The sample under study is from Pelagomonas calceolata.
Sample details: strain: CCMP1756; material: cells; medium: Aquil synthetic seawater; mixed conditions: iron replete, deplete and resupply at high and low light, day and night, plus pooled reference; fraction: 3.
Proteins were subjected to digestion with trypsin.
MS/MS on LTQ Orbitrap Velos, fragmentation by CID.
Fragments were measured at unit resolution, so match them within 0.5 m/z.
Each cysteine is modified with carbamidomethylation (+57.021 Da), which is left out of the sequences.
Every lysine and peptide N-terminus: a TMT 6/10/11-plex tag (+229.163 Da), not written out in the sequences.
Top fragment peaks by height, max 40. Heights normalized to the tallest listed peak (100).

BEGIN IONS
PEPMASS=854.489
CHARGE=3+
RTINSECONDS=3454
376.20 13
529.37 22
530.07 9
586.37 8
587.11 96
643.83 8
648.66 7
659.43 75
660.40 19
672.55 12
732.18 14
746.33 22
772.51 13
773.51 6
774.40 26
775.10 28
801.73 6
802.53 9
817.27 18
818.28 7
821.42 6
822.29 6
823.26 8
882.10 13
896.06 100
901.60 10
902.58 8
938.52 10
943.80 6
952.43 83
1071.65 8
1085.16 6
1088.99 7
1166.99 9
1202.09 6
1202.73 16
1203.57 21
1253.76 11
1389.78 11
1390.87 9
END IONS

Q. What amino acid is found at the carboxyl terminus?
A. The residue is lysine (K).

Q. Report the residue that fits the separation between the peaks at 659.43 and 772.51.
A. Gap: 113.08 | Match: leucine or isoleucine (L/I) | Residue mass: 113.08

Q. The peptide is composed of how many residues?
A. 19 residues in total.

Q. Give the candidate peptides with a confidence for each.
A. GVAQKDDGGGFGIELPSVK
Confidence in the match: near certain, 99%

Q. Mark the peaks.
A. 587.11 b7^2, 952.43 b15^2, 659.43 y4, 774.40 b12^2, 529.37 b6^2, 746.33 b11^2, 660.40 y4 iso1, 772.51 y5, 376.20 y1, 672.55 b10^2, 1389.78 y12, 901.60 y6, 1390.87 y12 iso1, 1071.65 y8, 643.83 b9^2, 1088.99 y17^2, 773.51 y5 iso1

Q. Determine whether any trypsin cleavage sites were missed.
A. No cut occurred after K5, so the count is 1.